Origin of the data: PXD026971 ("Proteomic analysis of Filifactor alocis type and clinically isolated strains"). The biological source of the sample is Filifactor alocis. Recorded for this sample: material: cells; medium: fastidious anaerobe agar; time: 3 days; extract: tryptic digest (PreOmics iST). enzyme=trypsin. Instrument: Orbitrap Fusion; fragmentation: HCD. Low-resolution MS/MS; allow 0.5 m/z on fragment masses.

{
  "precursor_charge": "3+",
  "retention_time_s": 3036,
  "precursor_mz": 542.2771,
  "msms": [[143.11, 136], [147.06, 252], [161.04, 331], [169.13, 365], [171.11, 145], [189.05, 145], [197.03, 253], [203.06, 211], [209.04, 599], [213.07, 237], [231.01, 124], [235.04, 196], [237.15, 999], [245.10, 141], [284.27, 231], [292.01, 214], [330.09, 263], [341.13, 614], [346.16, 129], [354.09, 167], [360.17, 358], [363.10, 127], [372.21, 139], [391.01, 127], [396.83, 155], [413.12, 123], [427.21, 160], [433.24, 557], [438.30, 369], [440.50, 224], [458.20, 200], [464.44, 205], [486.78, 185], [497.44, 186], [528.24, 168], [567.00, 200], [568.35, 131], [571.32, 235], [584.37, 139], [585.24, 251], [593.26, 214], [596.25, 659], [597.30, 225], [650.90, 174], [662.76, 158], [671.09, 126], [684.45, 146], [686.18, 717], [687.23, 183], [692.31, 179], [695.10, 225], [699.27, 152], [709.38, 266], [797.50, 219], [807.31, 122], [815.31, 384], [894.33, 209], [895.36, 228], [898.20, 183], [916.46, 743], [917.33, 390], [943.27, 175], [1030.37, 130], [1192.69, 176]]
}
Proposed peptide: HVPVYLTEDMVGHK (confidence 99%)
PTMs: none
Molecular formula: C73H113N19O21S
Calculated mass: 1623.8079 Da
Mass error: +1.0 ppm
Intensity explained: 51%
Bond coverage: 11 of 13
Neutral mass: 1623.809 Da
Order not shown by the fragments: H1-V2, P3-V4
Peaks accounted for: 147.06: y1, 171.11: y3 2+, 209.04: a2, 237.15: b2, 284.27: y2, 341.13: y3, 396.83: b7-H2O 2+, 433.24: b4, 528.24: b9 2+, 568.35: a5, 571.32: y5, 584.37: b10-H2O 2+, 593.26: b10 2+, 596.25: b5, 597.30: b5 isotope, 686.18: y6, 687.23: y6 isotope, 695.10: y12 2+, 709.38: b6, 815.31: y7, 916.46: y8, 917.33: y8 isotope, 1192.69: y10